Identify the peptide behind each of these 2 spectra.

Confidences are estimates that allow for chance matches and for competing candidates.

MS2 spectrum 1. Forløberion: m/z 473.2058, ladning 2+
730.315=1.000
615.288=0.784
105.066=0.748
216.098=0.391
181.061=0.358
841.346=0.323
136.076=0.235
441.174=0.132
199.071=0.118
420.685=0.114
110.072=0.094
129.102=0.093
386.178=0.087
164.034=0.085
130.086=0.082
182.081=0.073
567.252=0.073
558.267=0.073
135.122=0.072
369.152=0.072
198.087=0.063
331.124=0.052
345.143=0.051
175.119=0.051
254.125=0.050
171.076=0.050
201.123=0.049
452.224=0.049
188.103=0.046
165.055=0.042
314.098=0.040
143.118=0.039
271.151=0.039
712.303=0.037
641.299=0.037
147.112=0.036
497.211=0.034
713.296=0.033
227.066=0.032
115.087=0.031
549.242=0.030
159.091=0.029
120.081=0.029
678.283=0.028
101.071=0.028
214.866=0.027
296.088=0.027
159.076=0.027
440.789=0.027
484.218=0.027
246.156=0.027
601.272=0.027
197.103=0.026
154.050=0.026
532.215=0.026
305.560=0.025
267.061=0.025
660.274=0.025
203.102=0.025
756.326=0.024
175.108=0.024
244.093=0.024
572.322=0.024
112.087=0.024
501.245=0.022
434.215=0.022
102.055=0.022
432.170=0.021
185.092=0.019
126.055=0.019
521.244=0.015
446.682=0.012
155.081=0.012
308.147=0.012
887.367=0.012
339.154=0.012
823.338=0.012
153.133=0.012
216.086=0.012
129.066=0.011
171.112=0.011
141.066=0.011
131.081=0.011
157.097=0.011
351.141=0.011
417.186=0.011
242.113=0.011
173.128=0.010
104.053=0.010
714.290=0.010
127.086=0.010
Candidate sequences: {"SQDGGRYY": "99%"}
Matched peaks:
  182.081 y1 +Y
  345.143 y2 +Y
  501.245 y3 +R
  558.267 y4 +G
  615.288 y5 +G
  308.147 y5^2
  730.315 y6 +D
  216.098 b2 +SQ
  331.124 b3 +D
  601.272 b6 +GGR
  484.218 y3-NH3
  712.303 y6-H2O
  841.346 y7-NH3
  420.685 y7-H2O^2
  198.087 b2-H2O
  199.071 b2-NH3
  314.098 b3-NH3
  188.103 a2
  244.093 int. QD
  271.151 int. GGR
  386.178 int. DGGR
  434.215 int. GGRY
  101.071 imm(Q)
  112.087 imm(R-NH3)
  136.076 imm(Y)

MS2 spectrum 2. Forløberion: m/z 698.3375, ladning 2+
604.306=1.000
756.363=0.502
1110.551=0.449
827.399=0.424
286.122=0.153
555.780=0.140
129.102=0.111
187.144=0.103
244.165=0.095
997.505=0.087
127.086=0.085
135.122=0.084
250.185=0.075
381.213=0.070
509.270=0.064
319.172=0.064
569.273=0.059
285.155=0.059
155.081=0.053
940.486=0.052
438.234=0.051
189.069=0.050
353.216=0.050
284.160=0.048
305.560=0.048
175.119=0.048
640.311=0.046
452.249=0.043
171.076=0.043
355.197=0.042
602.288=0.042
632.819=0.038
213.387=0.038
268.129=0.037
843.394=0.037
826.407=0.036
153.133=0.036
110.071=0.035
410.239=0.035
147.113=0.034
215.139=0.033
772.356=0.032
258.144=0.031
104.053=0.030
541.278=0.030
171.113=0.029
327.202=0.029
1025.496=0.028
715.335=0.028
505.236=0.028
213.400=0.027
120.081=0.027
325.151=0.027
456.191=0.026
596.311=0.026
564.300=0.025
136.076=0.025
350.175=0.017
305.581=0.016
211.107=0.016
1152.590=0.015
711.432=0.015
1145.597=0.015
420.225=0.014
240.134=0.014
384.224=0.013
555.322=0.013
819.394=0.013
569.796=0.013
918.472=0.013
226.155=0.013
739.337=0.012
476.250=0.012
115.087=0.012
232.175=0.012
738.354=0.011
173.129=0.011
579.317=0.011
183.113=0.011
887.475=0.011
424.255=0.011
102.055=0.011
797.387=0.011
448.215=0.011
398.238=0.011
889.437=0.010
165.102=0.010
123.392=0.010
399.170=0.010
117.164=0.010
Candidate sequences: {"MGPP(ox)GLAGPPGESGR": "99%"}
Matched peaks:
  175.119 y1 +R
  319.172 y3 +SG
  448.215 y4 +E
  505.236 y5 +G
  602.288 y6 +P
  350.175 y7^2 +P
  756.363 y8 +G
  827.399 y9 +A
  940.486 y10 +L
  997.505 y11 +G
  1110.551 y12 +P(ox)
  555.780 y12^2
  604.306 y13^2 +P
  632.819 y14^2 +G
  189.069 b2 +MG
  286.122 b3 +P
  399.170 b4 +P(ox)
  456.191 b5 +G
  569.273 b6 +L
  640.311 b7 +A
  738.354 y8-H2O
  739.337 y8-NH3
  541.278 a6
  127.086 int. GP-CO
  155.081 int. GP
  171.076 int. P(ox)G
  171.113 int. GL
  183.113 int. PP(ox)-CO
  211.107 int. PP(ox)
  268.129 int. GPP(ox)
  284.160 int. P(ox)GL
  325.151 int. GPP(ox)G
  355.197 int. P(ox)GLA
  381.213 int. PP(ox)GL
  452.249 int. PP(ox)GLA
  509.270 int. PP(ox)GLAG
  102.055 imm(E)
  104.053 imm(M)

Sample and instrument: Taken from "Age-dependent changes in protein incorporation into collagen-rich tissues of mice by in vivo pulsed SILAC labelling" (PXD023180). The sample was sourced from Mus musculus. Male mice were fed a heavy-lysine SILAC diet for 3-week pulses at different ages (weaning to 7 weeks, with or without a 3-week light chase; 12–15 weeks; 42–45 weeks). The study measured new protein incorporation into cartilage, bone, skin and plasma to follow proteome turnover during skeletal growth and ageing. enzyme=trypsin. How were the ions fragmented? By HCD.